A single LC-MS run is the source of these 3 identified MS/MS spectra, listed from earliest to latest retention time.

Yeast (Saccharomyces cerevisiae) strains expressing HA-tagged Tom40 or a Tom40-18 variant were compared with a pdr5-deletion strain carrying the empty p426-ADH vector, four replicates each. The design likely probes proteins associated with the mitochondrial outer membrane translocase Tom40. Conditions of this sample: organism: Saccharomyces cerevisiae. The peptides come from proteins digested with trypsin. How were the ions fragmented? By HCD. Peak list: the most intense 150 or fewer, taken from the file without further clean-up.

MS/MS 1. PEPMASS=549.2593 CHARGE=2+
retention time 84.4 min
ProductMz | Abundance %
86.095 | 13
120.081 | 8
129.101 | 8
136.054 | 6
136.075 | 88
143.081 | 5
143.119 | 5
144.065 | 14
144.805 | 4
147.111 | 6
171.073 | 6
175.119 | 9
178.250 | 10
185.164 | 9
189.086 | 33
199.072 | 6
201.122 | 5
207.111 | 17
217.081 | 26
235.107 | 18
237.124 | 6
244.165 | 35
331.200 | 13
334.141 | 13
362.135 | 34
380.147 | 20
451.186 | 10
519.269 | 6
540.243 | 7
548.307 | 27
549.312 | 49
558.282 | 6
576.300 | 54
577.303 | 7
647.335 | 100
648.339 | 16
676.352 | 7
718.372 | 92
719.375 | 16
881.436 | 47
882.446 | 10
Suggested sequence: DTYAAGSTSPK - 0.99
Elemental formula: C46H72N12O19; Bond coverage: 8 of 10; Termini: one end was not made by the enzyme; Stretches of unproven order: D1-T2, S7-T8
Peak annotations:
m/z 129.10: y1-H2O
m/z 136.08: immonium Y
m/z 143.08: internal AA
m/z 147.11: y1
m/z 189.09: a2
m/z 199.07: b2-H2O
m/z 207.11: internal YA-CO
m/z 217.08: b2
m/z 235.11: internal YA
m/z 244.17: y2
m/z 331.20: y3
m/z 362.14: b3-H2O
m/z 380.15: b3
m/z 451.19: b4
m/z 519.27: y5
m/z 540.24: precursor-H2O^2+
m/z 558.28: y6-H2O
m/z 576.30: y6
m/z 577.30: y6 isotope
m/z 647.34: y7
m/z 648.34: y7 isotope
m/z 718.37: y8
m/z 719.38: y8 isotope
m/z 881.44: y9
m/z 882.45: y9 isotope

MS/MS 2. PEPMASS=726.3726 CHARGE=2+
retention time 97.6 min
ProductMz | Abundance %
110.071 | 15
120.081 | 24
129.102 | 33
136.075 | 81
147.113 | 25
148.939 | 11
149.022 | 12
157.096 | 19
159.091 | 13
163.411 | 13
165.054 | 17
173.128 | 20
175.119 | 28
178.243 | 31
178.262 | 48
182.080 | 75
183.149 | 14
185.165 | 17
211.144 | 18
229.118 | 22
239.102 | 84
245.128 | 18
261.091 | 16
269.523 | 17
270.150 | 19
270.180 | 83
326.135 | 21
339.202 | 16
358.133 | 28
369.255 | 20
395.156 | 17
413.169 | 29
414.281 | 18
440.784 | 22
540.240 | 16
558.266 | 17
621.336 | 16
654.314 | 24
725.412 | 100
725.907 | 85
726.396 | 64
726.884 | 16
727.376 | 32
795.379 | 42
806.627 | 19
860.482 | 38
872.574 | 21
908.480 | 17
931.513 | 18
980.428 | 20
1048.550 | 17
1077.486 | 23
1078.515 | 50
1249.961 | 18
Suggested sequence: GVLVSLNDQISSGY - 0.99
Elemental formula: C63H102N16O23; Bond coverage: 8 of 13; Termini: one end was not made by the enzyme; Stretches of unproven order: G1-V2, S5-D8, Q9-I10
Peak annotations:
m/z 129.10: a2
m/z 136.08: immonium Y
m/z 157.10: b2
m/z 182.08: y1
m/z 239.10: y2
m/z 270.18: b3
m/z 326.14: y3
m/z 358.13: internal NDQ
m/z 369.26: b4
m/z 395.16: y4-H2O
m/z 413.17: y4
m/z 654.31: y6
m/z 908.48: b9-H2O

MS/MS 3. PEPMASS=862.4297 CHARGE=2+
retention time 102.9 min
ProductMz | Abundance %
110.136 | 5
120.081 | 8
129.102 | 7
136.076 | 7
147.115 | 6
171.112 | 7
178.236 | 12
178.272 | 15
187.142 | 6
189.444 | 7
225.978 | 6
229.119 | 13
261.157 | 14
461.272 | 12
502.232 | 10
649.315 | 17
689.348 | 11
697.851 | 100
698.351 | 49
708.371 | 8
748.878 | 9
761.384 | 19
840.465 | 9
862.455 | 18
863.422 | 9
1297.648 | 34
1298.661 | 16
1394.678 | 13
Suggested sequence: IDTPPGTSDEHISINK - 0.90
Elemental formula: C73H118N20O28; Bond coverage: 7 of 15; Termini: one end was not made by the enzyme; Stretches of unproven order: I1-D2, P5-D9, E10-I12, S13-I14
Peak annotations:
m/z 129.10: y1-H2O
m/z 147.12: y1
m/z 229.12: b2
m/z 261.16: y2
m/z 461.27: y4
m/z 649.32: y12^2+
m/z 689.35: y13-NH3^2+
m/z 697.85: y13^2+
m/z 698.35: y13^2+ isotope
m/z 840.47: y7
m/z 1297.65: y12
m/z 1298.66: y12 isotope
m/z 1394.68: y13